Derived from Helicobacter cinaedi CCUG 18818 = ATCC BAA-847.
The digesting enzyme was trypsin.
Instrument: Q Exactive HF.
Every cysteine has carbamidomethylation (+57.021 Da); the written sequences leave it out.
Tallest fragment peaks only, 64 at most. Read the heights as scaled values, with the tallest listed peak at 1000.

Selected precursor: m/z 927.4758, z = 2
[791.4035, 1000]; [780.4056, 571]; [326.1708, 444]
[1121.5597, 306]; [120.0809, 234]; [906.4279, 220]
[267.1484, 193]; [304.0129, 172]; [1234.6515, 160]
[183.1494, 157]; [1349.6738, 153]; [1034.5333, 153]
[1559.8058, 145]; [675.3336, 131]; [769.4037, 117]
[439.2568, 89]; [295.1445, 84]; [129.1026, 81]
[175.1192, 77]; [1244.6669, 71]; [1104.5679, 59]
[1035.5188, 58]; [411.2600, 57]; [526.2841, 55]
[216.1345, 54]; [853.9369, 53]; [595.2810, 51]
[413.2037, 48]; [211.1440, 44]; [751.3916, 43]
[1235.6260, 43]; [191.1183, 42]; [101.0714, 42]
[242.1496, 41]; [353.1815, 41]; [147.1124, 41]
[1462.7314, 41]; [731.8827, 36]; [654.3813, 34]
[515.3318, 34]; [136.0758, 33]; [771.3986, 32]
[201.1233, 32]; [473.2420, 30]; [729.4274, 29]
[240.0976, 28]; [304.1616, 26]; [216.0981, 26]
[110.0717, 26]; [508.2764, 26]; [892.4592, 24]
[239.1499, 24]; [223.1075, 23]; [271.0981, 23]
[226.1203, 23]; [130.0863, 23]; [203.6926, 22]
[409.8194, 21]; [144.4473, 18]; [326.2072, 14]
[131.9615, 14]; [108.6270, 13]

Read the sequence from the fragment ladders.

At charge 2+, a precursor m/z of 927.4758 gives a neutral mass of 1852.937 Da.

y ladder (C-terminus first), start = water + proton (19.018):
y1 175.1192: +156.1014 = R
y2 304.1616: +129.0424 = E
y4 595.2810: +291.1194 = a gap that could be Q + Y
y6 791.4035: +196.1225 = a gap that could be P + V
y7 906.4279: +115.0244 = D
y8 1034.5333: +128.1054 = K
y9 1121.5597: +87.0264 = S
y10 1234.6515: +113.0918 = L/I
y11 1349.6738: +115.0223 = D
y13 1559.8058: +210.1320 = a gap that could be L/I + P
What remains between the final y ion and the whole peptide (MH+)? 294.14 = possibly F + F

Reading, N- to C-terminus: (294.14 Da)(210.1320 Da)DLSKD(196.1225 Da)(291.1194 Da)ER (unresolved stretches are given as masses). I and L are not distinguished.

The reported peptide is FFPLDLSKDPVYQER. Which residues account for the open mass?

- FF: calculated 294.137, observed 294.14
- PL: calculated 210.137, observed 210.1320
- PV: calculated 196.121, observed 196.1225
- YQ: calculated 291.122, observed 291.1194
Total: 1852.936 Da calculated, 1852.937 Da from the precursor.

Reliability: 99%
Ions assigned:
791.4035  y6
780.4056  y13++
326.1708  internal PLD
1121.5597  y9
120.0809  F immonium
906.4279  y7
267.1484  a2
1234.6515  y10
183.1494  internal PL-CO
1349.6738  y11
1034.5333  y8
1559.8058  y13
675.3336  y11++
439.2568  internal PLDL
295.1445  b2
175.1192  y1
526.2841  internal PLDLS
216.1345  internal SK
853.9369  y14++
595.2810  y4
211.1440  internal PL
101.0714  Q immonium
1462.7314  y12
731.8827  y12++
654.3813  internal PLDLSK
136.0758  Y immonium
771.3986  y13-H2O++
201.1233  internal LS
473.2420  internal FPLD
304.1616  y2